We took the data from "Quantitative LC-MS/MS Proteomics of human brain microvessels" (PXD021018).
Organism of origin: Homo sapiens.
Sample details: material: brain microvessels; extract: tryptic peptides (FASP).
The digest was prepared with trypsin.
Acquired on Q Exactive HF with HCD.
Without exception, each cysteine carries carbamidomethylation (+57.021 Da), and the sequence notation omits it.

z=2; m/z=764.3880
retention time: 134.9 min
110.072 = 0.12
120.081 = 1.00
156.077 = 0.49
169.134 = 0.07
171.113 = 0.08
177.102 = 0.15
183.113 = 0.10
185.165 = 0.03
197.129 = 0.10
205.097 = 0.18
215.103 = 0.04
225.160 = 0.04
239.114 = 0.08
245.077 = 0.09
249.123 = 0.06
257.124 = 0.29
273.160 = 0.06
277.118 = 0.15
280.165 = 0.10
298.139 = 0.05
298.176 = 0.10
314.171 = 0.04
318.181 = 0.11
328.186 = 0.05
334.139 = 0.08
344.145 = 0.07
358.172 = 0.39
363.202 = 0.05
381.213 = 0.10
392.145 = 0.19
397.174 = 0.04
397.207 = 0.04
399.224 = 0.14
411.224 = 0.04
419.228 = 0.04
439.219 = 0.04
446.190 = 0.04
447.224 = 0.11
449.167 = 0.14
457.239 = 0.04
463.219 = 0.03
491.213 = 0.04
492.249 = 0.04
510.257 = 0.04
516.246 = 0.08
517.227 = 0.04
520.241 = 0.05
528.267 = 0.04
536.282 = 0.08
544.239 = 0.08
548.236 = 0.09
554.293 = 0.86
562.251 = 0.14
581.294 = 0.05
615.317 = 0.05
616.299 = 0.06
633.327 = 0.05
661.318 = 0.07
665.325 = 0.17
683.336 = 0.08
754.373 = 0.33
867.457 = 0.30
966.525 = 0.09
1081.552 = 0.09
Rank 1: LGFEDVIAEPVTTH (0.99)
Molecular formula: C69H106N16O23 | Precursor mass error: -0.1 ppm | Matched intensity: 87% | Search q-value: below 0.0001 | Protein: Caveolin-2 (CAV2, P51636) | Location: 51-64 | Observed mass: 1526.761 Da | Cleavage: one end was not made by the enzyme | Order not fixed by the main ion series: L1-G2
Ion assignments: 156.08 -> y1; 257.12 -> y2; 358.17 -> y3; 457.24 -> y4; 554.29 -> y5; 683.34 -> y6; 754.37 -> y7; 867.46 -> y8; 966.53 -> y9; 1081.55 -> y10; 171.11 -> b2; 318.18 -> b3; 447.22 -> b4; 562.25 -> b5; 661.32 -> b6; 239.11 -> y2-H2O; 536.28 -> y5-H2O; 665.33 -> y6-H2O; 544.24 -> b5-H2O; 419.23 -> a4; 633.33 -> a6; 169.13 -> int PV-CO; 177.10 -> int GF-CO; 197.13 -> int PV; 205.10 -> int GF; 215.10 -> int DV; 245.08 -> int ED; 249.12 -> int FE-CO; 277.12 -> int FE; 280.17 -> int PVT-H2O; 298.14 -> int AEP; 298.18 -> int PVT; 314.17 -> int IAE; 328.19 -> int DVI; 334.14 -> int GFE; 344.15 -> int EDV; 392.15 -> int FED; 397.21 -> int AEPV; 399.22 -> int DVIA; 411.22 -> int IAEP; 449.17 -> int GFED; 491.21 -> int FEDV; 110.07 -> imm(H); 120.08 -> imm(F)